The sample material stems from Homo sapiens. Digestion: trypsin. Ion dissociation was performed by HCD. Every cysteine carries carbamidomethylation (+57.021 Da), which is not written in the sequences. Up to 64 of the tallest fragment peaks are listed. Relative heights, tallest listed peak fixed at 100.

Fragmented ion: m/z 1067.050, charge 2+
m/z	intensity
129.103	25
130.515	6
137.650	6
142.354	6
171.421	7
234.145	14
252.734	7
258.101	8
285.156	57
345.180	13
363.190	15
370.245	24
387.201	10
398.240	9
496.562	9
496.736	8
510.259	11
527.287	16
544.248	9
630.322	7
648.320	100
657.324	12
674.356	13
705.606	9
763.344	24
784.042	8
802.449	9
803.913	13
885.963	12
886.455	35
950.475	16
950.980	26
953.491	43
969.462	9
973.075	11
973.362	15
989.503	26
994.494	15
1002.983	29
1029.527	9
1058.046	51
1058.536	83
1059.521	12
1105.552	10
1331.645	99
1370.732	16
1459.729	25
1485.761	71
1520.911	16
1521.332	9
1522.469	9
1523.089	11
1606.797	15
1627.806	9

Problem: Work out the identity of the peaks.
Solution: y1-H2O = 129.103; y2 = 234.145; b3 = 285.156; y3-H2O = 345.180; y3 = 363.190; a4 = 370.245; b4 = 398.240; b5-NH3 = 510.259; b5 = 527.287; y6 = 648.320; b6-NH3 = 657.324; b6 = 674.356; y7 = 763.344; b7 = 802.449; y14++ = 803.913; b16++ = 885.963; b17++ = 950.475; b17++ isotope = 950.980; prec-H2O++ = 1058.046; prec-NH3++ = 1058.536; y10 = 1105.552; y12 = 1331.645; b12 = 1370.732; y13 = 1459.729; b13 = 1485.761; y14 = 1606.797

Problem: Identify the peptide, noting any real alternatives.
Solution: LGNIEFKPESRVN(deam)GLDESK
Posterior probability: 0.99

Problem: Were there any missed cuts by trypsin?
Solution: Missed cleavages: 1; C-terminal to R11.